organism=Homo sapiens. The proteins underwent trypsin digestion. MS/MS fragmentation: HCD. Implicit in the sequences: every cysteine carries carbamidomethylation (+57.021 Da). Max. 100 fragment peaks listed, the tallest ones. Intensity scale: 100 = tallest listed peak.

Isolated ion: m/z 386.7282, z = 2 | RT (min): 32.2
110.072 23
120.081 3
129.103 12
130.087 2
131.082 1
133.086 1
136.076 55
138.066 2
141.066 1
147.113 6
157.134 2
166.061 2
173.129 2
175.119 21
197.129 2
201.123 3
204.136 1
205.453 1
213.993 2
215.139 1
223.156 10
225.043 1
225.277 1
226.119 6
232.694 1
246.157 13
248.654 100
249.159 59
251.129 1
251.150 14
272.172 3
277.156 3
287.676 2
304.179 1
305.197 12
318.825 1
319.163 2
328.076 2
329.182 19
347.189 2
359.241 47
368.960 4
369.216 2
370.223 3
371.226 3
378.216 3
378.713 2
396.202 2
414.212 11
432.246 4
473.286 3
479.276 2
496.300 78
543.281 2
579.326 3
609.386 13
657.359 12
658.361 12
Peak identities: {"110.072": "H immonium", "136.076": "Y immonium", "175.119": "y1", "223.156": "LH-CO internal", "246.157": "y2", "248.654": "y4++", "249.159": "a2", "251.150": "LH internal", "277.156": "b2", "305.197": "y5++", "359.241": "y3", "378.216": "parent-NH3++", "396.202": "b3-H2O", "414.212": "b3", "479.276": "y4-NH3", "496.300": "y4", "609.386": "y5"}
Putative peptide: YLHLAR - 0.95
Molecular formula: C36H57N11O8
Precursor error: +3.5 ppm
Explained intensity: 77%
Bonds covered: 5 of 5
Organism: Homo sapiens
Measured neutral mass: 771.442 Da
Residues whose order the peaks leave open: none